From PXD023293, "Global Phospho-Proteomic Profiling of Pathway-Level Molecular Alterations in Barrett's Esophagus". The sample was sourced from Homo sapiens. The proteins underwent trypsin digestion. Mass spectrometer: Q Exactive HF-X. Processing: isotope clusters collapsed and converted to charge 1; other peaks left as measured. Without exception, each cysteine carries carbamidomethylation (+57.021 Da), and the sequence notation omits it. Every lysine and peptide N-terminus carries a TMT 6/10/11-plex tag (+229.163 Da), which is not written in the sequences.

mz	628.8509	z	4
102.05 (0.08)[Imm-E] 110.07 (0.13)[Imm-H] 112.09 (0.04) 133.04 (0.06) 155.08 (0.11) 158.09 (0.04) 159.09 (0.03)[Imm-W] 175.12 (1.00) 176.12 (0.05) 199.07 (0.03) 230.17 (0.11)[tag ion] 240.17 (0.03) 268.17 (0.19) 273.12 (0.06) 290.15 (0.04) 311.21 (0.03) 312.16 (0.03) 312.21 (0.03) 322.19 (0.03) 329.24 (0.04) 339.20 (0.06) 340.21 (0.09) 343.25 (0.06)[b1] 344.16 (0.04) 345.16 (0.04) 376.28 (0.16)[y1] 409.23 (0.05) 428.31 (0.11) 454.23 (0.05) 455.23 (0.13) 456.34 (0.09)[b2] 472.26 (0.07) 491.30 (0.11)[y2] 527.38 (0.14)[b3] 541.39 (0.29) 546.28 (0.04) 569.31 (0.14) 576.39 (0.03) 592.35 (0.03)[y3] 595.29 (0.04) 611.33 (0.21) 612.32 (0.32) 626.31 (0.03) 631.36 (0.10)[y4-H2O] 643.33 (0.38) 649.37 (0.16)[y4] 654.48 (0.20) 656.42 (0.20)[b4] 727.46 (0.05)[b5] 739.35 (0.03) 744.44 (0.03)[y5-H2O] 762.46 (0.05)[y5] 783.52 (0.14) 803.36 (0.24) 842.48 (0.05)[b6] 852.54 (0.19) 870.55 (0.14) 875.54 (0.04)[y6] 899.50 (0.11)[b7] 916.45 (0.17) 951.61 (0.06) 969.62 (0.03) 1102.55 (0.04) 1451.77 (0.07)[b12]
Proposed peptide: ILAEADGLSTNHWLIGTDK [0.99]
Chemical formula: C107[13C]8H184N26[15N]2O34
Theoretical neutral mass: 2511.3739 Da
Bonds covered: 14 of 18
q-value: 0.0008
Neutral mass: 2511.374 Da
Residues whose order the peaks leave open: L8-H12